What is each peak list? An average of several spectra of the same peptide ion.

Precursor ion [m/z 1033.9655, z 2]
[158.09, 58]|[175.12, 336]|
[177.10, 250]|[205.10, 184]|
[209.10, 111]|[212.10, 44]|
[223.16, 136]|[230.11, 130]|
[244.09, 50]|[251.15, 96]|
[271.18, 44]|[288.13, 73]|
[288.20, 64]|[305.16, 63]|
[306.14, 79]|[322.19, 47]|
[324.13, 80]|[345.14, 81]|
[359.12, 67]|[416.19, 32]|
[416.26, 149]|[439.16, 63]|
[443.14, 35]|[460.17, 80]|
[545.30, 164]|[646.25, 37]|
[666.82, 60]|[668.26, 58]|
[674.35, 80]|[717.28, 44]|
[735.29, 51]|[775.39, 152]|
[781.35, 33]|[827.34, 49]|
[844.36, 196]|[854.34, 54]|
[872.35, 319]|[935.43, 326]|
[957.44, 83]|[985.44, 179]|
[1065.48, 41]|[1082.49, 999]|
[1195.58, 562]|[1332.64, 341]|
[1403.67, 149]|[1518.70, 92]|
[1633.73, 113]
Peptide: GFTQDDAHIFC(cam)TEEQIR (high)
Cleavages seen: 15 of 16 | From protein: Threonine--tRNA ligase (thrS, P0A8M3)
Interpreted peaks: 175.12: y1, 288.20: y2, 416.26: y3, 545.30: y4, 674.35: y5, 775.39: y6, 935.43: y7, 1082.49: y8, 1195.58: y9, 1332.64: y10, 666.82: y10++, 1403.67: y11, 1518.70: y12, 1633.73: y13, 205.10: b2, 306.14: b3, 735.29: b7, 872.35: b8, 985.44: b9, 158.09: y1-NH3, 271.18: y2-NH3, 288.13: b3-H2O, 416.19: b4-H2O, 646.25: b6-H2O, 717.28: b7-H2O, 854.34: b8-H2O, 177.10: a2, 844.36: a8, 957.44: a9, 209.10: int(AH), 212.10: int(TQ-H2O), 223.16: int(HI-CO), 230.11: int(TQ), 244.09: int(QD), 251.15: int(HI), 322.19: int(AHI), 324.13: int(DAH), 345.14: int(TQD), 359.12: int(QDD), 439.16: int(DDAH), 460.17: int(TQDD)

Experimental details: In terms of species, the sample is from Escherichia coli. Which fragmentation method? HCD.